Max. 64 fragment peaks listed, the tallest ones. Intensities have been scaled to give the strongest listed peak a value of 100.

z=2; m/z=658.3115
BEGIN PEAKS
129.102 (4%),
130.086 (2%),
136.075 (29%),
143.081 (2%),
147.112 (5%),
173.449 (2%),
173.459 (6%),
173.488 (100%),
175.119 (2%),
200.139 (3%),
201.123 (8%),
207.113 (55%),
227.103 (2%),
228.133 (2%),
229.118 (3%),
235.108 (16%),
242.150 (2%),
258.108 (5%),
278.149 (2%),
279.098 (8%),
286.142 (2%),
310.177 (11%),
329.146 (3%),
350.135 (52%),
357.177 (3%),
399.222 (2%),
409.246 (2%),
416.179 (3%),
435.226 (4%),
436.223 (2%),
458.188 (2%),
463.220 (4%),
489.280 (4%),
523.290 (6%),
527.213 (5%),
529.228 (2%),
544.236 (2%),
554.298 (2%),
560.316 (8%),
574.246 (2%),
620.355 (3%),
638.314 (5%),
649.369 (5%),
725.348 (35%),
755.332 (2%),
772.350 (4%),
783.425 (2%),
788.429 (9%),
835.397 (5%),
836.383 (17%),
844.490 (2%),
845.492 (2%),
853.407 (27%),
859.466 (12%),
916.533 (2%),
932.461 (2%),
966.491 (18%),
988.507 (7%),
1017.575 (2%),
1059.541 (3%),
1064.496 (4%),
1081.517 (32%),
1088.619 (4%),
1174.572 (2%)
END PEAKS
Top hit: AYDLQSDNVYK [0.99]
Chemical formula: C58H86N14O21
Theoretical neutral mass: 1314.6092 Da
Precursor mass error: -0.6 ppm
Explained intensity: 63%
Bond coverage: 9 of 10
Neutral mass: 1314.608 Da
Peak annotations: a2 at 207.113 | b3 at 350.135 | y6 at 725.348 | y9 at 1081.517 | immonium Y at 136.075 | y7 at 853.407 | y8 at 966.491 | y7-NH3 at 836.383 | b2 at 235.108 | y2 at 310.177 | internal YD at 279.098 | internal DL-CO at 201.123 | y4 at 523.290 | y7-H2O at 835.397 | y5 at 638.314 | y1 at 147.112 | b4 at 463.220 | a4 at 435.226 | y1-H2O at 129.102 | y9-NH3 at 1064.496 | internal DNV at 329.146 | internal DL at 229.118 | internal SDNV at 416.179 | internal DLQ at 357.177 | y1-NH3 at 130.086 | internal LQ at 242.150 | y3 at 409.246 | b5-NH3 at 574.246

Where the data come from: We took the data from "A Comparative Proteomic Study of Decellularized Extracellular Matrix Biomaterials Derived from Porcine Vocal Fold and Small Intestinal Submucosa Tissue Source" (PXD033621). The analysed material came from Sus scrofa. Experimental condition: material: vocal fold; treatment: decellularized. For digestion, trypsin was used. Instrument used: Orbitrap Fusion.